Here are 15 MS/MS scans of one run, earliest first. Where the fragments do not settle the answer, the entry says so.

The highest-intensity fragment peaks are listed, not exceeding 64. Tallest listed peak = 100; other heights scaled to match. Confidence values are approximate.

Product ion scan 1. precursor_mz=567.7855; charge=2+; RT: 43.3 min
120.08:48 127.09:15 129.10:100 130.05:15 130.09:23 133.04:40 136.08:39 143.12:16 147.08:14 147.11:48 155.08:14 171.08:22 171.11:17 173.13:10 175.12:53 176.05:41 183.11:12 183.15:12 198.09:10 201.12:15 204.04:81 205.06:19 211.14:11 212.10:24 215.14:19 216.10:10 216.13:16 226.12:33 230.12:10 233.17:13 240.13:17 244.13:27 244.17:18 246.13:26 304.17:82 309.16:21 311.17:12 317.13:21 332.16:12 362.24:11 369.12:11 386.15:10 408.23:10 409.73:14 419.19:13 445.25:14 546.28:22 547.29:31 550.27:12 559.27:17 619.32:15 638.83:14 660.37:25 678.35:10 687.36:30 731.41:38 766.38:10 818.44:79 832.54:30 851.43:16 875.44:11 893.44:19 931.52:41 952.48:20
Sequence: [Carbamyl]-C[Carbamidomethyl]LSALKDER - 0.90
Annotation:
- y_1+, 175.12
- y_2+, 304.17
- y_3+, 419.19
- y_4+, 547.29
- y_5+, 660.37
- y_6+, 731.41
- y_7+, 818.44
- y_7++, 409.73
- y_8+, 931.52
- b_1+, 204.04
- b_2+, 317.13
- b_3-H2O+, 386.15
- a_1+, 176.05
- p-NH3++, 559.27
- imm C(cam), 133.04

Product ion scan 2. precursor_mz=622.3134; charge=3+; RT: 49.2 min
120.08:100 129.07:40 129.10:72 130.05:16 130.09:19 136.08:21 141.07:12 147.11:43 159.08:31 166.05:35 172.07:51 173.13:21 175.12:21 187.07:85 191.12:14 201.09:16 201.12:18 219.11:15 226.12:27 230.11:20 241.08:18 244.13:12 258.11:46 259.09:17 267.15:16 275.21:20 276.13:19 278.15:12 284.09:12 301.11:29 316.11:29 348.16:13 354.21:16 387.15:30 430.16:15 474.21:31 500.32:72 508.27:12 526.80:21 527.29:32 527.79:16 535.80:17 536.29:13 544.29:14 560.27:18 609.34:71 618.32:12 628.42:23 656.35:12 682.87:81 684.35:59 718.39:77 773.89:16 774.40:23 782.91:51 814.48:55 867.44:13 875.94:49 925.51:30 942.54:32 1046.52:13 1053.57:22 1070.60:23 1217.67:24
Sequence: [Carbamyl]-AGEEAFFQQGEKPQKK - 0.85
Annotation:
- y_1+, 147.11
- y_2+, 275.21
- y_4+, 500.32
- y_5+, 628.42
- y_7+, 814.48
- y_8+, 942.54
- y_9+, 1070.60
- y_9++, 535.80
- y_10+, 1217.67
- y_10++, 609.34
- y_11++, 682.87
- y_12++, 718.39
- y_13++, 782.91
- y_15++, 875.94
- b_2+, 172.07
- b_3+, 301.11
- b_4+, 430.16
- y_1-H2O+, 129.10
- y_1-NH3+, 130.09
- y_8-NH3+, 925.51
- y_9-NH3+, 1053.57
- y_9-H2O++, 526.80
- y_9-NH3++, 527.29
- y_13-NH3++, 774.40
- internal-GE-CO, 159.08
- internal-GE, 187.07
- internal-AF-CO, 191.12
- internal-EA, 201.09
- internal-AF, 219.11
- internal-PQ, 226.12
- internal-FQ, 276.13
- internal-GEE, 316.11
- internal-EAF, 348.16
- internal-KPQ, 354.21
- internal-GEEA, 387.15
- imm F, 120.08

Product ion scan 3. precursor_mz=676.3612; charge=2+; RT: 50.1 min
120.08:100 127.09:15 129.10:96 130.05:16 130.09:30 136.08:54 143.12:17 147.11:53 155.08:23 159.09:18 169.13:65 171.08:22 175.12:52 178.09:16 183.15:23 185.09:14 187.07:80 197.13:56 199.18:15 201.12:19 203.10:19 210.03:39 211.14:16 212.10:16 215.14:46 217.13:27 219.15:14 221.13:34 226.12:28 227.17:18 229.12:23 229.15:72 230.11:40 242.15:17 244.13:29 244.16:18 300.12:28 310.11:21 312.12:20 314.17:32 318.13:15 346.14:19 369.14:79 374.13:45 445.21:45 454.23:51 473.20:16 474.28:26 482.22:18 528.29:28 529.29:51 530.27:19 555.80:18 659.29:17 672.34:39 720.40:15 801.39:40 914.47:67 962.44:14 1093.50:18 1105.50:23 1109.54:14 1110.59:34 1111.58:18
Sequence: ELPPLEGQSQPR picked at isotope +1 - 0.70
Annotation:
- y_1+, 175.12
- y_6+, 672.34
- y_7+, 801.39
- y_8+, 914.47
- a_2+, 215.14

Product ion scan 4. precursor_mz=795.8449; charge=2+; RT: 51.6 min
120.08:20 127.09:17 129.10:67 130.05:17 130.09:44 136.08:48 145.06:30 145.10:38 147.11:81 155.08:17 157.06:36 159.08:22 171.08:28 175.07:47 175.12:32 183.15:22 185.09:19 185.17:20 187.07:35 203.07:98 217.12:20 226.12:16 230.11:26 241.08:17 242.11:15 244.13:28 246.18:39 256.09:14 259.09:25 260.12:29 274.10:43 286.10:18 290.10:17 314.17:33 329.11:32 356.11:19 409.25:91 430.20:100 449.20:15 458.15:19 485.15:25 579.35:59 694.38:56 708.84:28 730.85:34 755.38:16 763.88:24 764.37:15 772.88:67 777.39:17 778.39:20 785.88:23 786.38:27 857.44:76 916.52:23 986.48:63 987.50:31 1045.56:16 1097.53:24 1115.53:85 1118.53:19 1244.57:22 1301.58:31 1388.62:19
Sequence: none found

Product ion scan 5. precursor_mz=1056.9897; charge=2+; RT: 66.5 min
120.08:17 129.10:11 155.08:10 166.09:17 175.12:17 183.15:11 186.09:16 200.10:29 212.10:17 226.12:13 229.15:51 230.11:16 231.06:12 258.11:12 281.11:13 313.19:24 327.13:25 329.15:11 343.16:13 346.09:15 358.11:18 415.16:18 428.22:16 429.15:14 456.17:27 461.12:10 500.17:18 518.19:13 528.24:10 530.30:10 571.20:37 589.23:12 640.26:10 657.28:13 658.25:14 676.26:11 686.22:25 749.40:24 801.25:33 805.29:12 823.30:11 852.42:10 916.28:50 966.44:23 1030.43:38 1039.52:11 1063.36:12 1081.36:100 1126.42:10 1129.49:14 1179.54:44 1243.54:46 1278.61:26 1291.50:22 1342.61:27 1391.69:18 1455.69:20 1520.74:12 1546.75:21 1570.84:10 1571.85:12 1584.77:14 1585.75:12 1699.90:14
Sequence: GQNDLELVNVTNENSM[Oxidation]YR picked at isotope +1 - 0.99
Annotation:
- y_1+, 175.12
- y_8+, 1030.43
- y_9+, 1129.49
- y_10+, 1243.54
- y_11+, 1342.61
- y_12+, 1455.69
- b_2+, 186.09
- b_4+, 415.16
- b_5+, 528.24
- b_6+, 657.28
- y_10-CH4SO+, 1179.54
- y_11-CH4SO+, 1278.61
- y_12-CH4SO+, 1391.69
- y_13-CH4SO+, 1520.74
- b_6-NH3+, 640.26
- internal-VNV, 313.19
- internal-NDL, 343.16

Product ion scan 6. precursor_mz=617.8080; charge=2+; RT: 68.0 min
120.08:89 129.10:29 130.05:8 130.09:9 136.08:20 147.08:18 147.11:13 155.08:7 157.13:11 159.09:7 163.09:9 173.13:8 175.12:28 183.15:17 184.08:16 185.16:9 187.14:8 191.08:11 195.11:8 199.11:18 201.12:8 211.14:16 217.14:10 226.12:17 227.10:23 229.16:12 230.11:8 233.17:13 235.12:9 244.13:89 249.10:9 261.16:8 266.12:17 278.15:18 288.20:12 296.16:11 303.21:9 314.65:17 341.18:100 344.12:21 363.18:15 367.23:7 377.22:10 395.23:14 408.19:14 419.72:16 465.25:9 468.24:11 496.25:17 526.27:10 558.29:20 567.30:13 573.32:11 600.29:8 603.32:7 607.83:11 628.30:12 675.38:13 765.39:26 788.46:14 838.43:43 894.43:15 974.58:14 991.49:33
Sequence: [Carbamyl]-TVPETVENFR - 0.35
Annotation:
- y_1+, 175.12
- y_6+, 765.39
- y_7+, 894.43
- y_8+, 991.49
- y_8++, 496.25
- b_2+, 244.13
- b_3+, 341.18
- b_2-H2O+, 226.12
- imm F, 120.08

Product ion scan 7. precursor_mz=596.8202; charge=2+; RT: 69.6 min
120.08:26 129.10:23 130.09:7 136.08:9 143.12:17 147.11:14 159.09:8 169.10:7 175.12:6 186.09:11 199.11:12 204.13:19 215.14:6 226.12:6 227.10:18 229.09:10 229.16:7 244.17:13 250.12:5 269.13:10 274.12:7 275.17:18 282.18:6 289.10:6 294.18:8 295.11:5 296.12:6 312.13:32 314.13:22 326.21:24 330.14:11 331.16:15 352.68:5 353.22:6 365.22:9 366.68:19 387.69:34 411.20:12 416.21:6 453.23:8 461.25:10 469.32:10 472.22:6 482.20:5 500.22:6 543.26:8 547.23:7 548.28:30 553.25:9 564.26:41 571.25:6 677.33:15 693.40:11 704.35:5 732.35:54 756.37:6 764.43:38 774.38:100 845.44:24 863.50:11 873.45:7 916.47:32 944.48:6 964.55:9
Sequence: [Carbamyl]-GQTVASLQAFK - 0.85
Annotation:
- y_1+, 147.11
- y_2+, 294.18
- y_3+, 365.22
- y_6+, 693.40
- y_7+, 764.43
- y_8+, 863.50
- y_9+, 964.55
- b_2+, 229.09
- b_3+, 330.14
- y_1-H2O+, 129.10
- y_1-NH3+, 130.09
- b_3-H2O+, 312.13
- b_4-H2O+, 411.20
- imm F, 120.08

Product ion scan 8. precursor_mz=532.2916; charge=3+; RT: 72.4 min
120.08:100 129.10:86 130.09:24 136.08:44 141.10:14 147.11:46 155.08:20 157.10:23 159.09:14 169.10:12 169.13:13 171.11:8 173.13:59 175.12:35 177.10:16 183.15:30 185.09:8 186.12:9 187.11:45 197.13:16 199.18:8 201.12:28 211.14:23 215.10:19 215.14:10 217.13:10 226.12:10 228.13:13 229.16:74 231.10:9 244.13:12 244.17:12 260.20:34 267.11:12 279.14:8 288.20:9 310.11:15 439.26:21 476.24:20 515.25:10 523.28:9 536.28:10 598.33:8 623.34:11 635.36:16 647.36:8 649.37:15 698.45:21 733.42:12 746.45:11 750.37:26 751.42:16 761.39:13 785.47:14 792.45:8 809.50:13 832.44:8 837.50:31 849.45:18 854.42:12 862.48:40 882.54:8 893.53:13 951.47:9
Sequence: [Carbamyl]-EHAGKFPSPLLDIK - 0.20 / EHAGK[Carbamyl]FPSPLLDIK - 0.10
Annotation under the best match:
- y_1+, 147.11
- y_2+, 260.20
- y_6+, 698.45
- y_7+, 785.47
- y_8+, 882.54
- b_2+, 310.11
- y_1-H2O+, 129.10
- y_1-NH3+, 130.09
- imm F, 120.08

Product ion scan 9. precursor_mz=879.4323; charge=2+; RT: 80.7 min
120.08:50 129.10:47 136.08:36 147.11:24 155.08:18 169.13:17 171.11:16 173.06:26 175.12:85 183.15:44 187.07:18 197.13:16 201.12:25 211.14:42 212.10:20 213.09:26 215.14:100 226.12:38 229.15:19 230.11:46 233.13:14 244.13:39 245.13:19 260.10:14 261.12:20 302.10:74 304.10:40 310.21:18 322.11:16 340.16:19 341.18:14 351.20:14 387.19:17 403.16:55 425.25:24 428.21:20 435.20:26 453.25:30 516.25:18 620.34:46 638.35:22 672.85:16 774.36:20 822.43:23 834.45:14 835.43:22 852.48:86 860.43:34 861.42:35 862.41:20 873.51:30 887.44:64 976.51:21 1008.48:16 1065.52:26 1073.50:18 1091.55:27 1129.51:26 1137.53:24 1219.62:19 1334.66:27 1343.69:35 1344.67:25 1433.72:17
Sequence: [Carbamyl]-EMVILGTEYAGEM[Oxidation]KK - 0.35
Annotation:
- y_1+, 147.11
- y_10+, 1129.51
- b_1+, 173.06
- b_2+, 304.10
- b_3+, 403.16
- b_4+, 516.25
- y_1-H2O+, 129.10
- y_10-CH4SO+, 1065.52
- imm Y, 136.08

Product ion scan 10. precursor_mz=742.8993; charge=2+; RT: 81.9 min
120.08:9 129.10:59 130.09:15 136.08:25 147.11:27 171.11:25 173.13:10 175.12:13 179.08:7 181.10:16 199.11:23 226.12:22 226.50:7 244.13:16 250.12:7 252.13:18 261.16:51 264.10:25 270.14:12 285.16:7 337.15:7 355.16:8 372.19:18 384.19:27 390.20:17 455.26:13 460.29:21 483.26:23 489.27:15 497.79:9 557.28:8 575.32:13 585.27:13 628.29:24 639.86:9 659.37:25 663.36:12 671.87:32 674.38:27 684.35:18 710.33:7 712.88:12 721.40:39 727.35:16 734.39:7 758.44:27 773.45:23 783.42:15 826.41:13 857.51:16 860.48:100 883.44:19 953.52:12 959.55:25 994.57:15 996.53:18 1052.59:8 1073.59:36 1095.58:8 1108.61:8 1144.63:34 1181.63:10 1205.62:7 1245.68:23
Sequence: [Carbamyl]-YGLNHVVGLVENK - 0.85
Annotation:
- y_1+, 147.11
- y_2+, 261.16
- y_3+, 390.20
- y_4+, 489.27
- y_6+, 659.37
- y_7+, 758.44
- y_8+, 857.51
- y_9+, 994.57
- y_9++, 497.79
- y_10+, 1108.61
- y_12++, 639.86
- b_2+, 264.10
- b_5+, 628.29
- b_6+, 727.35
- b_7+, 826.41
- b_8+, 883.44
- b_9+, 996.53
- b_10+, 1095.58
- y_1-H2O+, 129.10
- y_1-NH3+, 130.09
- y_2-NH3+, 244.13
- y_3-H2O+, 372.19
- b_6-NH3+, 710.33
- a_1+, 179.08
- p-NH3++, 734.39
- internal-GLN, 285.16
- imm Y, 136.08

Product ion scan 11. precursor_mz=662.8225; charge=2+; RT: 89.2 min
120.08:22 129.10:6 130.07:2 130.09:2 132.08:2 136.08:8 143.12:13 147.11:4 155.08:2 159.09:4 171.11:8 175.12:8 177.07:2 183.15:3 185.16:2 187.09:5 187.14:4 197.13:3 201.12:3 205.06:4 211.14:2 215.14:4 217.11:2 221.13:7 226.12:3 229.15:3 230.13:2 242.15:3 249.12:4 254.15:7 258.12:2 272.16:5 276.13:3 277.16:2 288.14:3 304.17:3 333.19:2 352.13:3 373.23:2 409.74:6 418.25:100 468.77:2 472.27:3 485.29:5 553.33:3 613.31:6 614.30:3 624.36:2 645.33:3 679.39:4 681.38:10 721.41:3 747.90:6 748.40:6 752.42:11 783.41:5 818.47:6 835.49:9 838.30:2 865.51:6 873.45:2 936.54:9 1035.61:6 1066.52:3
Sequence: AWSEEAFGIWK picked at isotope +1 - 0.35
Annotation:
- y_1+, 147.11
- y_2+, 333.19
- y_6+, 721.41
- y_9+, 1066.52
- b_2+, 258.12
- y_1-H2O+, 129.10
- y_1-NH3+, 130.09
- y_4-H2O+, 485.29
- a_2+, 230.13
- imm F, 120.08
- imm W, 159.09

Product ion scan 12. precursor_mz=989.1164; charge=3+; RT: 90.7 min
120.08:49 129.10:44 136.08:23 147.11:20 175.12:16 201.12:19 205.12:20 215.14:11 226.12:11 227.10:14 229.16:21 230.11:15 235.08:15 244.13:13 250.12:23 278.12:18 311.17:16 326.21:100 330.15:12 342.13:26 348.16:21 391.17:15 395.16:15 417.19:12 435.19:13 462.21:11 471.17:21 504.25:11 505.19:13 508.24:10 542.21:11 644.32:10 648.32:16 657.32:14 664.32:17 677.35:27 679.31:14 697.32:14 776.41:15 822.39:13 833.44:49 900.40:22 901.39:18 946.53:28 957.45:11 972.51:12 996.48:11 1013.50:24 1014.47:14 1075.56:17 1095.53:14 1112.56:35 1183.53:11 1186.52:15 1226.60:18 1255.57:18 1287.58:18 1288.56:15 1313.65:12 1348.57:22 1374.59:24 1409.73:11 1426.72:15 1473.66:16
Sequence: QPDALGDPYEDFPEDEAEIGVSATEAAK picked at isotope +1 - 0.90
Annotation:
- y_1+, 147.11
- y_7+, 677.35
- y_8+, 776.41
- y_9+, 833.44
- y_10+, 946.53
- y_11+, 1075.56
- b_2+, 226.12
- b_7+, 697.32
- b_12+, 1348.57
- y_1-H2O+, 129.10
- y_2-NH3+, 201.12
- y_22-NH3++, 1183.53
- b_4-NH3+, 395.16
- b_5-NH3+, 508.24
- b_7-H2O+, 679.31
- internal-GVS, 244.13
- internal-PED, 342.13
- internal-PEDE, 471.17
- internal-PEDEA, 542.21
- imm F, 120.08
- imm Y, 136.08

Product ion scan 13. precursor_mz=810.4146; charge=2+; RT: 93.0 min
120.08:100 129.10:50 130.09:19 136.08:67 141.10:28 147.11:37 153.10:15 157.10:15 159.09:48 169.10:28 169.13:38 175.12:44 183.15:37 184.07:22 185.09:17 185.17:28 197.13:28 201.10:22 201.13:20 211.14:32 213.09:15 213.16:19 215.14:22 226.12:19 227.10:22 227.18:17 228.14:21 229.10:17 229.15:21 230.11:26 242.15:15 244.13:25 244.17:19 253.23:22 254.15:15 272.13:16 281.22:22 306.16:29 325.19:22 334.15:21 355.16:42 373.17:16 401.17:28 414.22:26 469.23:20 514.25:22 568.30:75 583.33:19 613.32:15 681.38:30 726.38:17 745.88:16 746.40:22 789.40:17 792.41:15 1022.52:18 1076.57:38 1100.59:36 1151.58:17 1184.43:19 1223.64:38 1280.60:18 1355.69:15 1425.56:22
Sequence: PAPMFGFEDNLLLR - 0.55
Annotation:
- y_1+, 175.12
- y_9+, 1076.57
- y_10+, 1223.64
- y_12++, 726.38
- b_2+, 169.10
- a_2+, 141.10
- imm F, 120.08

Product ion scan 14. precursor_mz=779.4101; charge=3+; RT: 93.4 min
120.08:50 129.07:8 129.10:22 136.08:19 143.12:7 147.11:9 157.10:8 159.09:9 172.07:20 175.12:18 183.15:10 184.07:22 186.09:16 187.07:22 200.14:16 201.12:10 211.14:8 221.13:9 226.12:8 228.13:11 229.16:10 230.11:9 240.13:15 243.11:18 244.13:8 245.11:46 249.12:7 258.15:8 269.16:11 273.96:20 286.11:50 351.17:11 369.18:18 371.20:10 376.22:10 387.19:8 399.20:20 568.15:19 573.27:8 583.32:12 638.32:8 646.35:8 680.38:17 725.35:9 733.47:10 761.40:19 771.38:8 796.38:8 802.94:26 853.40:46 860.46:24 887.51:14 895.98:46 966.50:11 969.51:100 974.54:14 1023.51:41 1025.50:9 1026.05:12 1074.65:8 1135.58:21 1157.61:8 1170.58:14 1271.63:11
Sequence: [Carbamyl]-GANIFADTVLRPGVSDLTGSFR - 0.30
Annotation:
- y_1+, 175.12
- y_6+, 680.38
- y_11+, 1135.58
- y_12++, 646.35
- y_15++, 802.94
- y_16++, 860.46
- y_17++, 895.98
- y_18++, 969.51
- y_19++, 1026.05
- b_2+, 172.07
- b_3+, 286.11
- b_4+, 399.20
- a_4+, 371.20
- internal-GVS-H2O, 226.12
- internal-GVS, 244.13
- imm F, 120.08

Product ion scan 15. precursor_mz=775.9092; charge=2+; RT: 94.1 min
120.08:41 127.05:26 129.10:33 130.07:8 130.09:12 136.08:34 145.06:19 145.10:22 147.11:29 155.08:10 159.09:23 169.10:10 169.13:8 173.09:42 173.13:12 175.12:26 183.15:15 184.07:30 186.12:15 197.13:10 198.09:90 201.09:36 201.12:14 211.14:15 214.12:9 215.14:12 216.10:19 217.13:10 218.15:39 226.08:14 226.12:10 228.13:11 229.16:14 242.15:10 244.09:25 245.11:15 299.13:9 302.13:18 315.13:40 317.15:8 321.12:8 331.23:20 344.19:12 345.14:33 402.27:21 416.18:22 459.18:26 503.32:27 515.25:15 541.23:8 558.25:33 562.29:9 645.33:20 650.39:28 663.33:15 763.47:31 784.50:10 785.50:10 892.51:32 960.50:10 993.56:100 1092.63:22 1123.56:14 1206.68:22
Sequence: [Carbamyl]-TAENVTELFTAIAK - 0.90
Annotation:
- y_1+, 147.11
- y_2+, 218.15
- y_3+, 331.23
- y_4+, 402.27
- y_5+, 503.32
- y_6+, 650.39
- y_7+, 763.47
- y_8+, 892.51
- y_9+, 993.56
- y_10+, 1092.63
- y_11+, 1206.68
- b_1+, 145.06
- b_2+, 216.10
- b_3+, 345.14
- b_4+, 459.18
- b_5+, 558.25
- y_1-H2O+, 129.10
- y_1-NH3+, 130.09
- y_2-NH3+, 201.12
- b_2-H2O+, 198.09
- b_5-NH3+, 541.23
- a_3+, 317.15
- internal-TA-CO, 145.10
- internal-TA-H2O, 155.08
- internal-TA, 173.09
- internal-NV-CO, 186.12
- internal-AE, 201.09
- internal-NV, 214.12
- internal-EN-H2O, 226.08
- internal-EN, 244.09
- internal-AEN, 315.13
- imm F, 120.08

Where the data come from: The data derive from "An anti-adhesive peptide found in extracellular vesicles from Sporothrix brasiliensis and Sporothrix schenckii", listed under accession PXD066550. Sampled organism(s): Sporothrix sp. Proteolysis was carried out with trypsin. Note that the data were acquired on Orbitrap Exploris 480 with HCD fragmentation.